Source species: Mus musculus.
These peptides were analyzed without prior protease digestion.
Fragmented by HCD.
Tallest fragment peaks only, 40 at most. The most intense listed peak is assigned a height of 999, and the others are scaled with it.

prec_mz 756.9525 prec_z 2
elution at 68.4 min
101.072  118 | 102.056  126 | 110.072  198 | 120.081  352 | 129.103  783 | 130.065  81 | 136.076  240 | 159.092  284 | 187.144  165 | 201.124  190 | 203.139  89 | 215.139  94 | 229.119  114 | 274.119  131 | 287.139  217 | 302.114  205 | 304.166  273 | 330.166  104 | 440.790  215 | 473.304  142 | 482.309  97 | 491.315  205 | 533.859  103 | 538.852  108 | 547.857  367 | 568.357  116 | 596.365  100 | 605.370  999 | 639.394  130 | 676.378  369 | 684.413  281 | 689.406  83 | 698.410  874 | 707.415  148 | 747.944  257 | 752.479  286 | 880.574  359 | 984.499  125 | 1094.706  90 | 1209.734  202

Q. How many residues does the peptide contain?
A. Peptide length = 13 residues.

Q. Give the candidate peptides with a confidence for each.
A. [Acetyl]-AGRKLALKTIDWV - 0.99

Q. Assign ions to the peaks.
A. immonium W 159.092, int(TI-CO) 187.144, int(ID-CO) 201.124, int(TI) 215.139, int(ID) 229.119, int(DW-CO) 274.119, int(DW) 302.114, y2 304.166, int(TID) 330.166, b8²⁺ 440.790, b9-H2O²⁺ 482.309, b9²⁺ 491.315, b10-H2O²⁺ 538.852, b10²⁺ 547.857, b5 568.357, b11-H2O²⁺ 596.365, b11²⁺ 605.370, b6 639.394, b12-H2O²⁺ 689.406, b12²⁺ 698.410, p-H2O²⁺ 747.944, b7 752.479, b8 880.574, b10 1094.706, b11 1209.734

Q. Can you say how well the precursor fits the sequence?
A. Calc. m/z 756.9485, error +5.3 ppm.